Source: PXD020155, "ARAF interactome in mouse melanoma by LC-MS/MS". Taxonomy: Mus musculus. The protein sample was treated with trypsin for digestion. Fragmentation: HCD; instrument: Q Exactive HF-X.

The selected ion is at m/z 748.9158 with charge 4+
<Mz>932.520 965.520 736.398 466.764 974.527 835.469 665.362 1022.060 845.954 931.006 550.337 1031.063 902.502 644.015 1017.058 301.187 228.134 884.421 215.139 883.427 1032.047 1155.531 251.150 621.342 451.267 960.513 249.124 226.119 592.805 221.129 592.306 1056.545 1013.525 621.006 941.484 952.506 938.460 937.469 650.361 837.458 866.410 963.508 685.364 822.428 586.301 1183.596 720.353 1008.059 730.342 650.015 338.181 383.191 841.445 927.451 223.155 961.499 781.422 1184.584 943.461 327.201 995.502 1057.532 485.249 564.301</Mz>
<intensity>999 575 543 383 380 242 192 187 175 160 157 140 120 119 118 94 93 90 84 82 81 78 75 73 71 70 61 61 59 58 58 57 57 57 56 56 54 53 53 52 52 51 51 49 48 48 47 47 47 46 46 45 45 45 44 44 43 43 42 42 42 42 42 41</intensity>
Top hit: TFVHTVHLLQRQTELGSLPVADVLYR 99%
Calculated mass: 2991.6294 Da | Intensity explained: 70% | Bonds covered: 17 of 25 | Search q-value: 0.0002 | Protein: HECT domain E3 ubiquitin protein ligase 4 (Hectd4, E9Q2E4) | Position in protein: 240-265 | Species: Mus musculus | Precursor neutral mass: 2991.634 Da | Order not shown by the fragments: T1-F2, V3-H4, L8-T13, Y25-R26
Explained peaks:
* 221.13 = a(2)
* 223.16 = internal-HL-CO
* 249.12 = b(2)
* 251.15 = internal-HL
* 338.18 = y(2)
* 383.19 = internal-PVAD
* 451.27 = y(3)
* 466.76 = y(8)++
* 485.25 = b(4)
* 550.34 = y(4)
* 564.30 = b(14)+++
* 586.30 = b(5)
* 621.01 = b(16)+++
* 621.34 = b(16)+++ isotope
* 650.02 = b(17)+++
* 665.36 = y(5)
* 685.36 = b(6)
* 736.40 = y(6)
* 781.42 = b(13)++
* 822.43 = b(7)
* 835.47 = y(7)
* 845.95 = b(14)++
* 902.50 = b(15)++
* 931.01 = b(16)++
* 932.52 = y(8)
* 965.52 = b(17)-H2O++
* 974.53 = b(17)++
* 1022.06 = b(18)-H2O++
* 1031.06 = b(18)++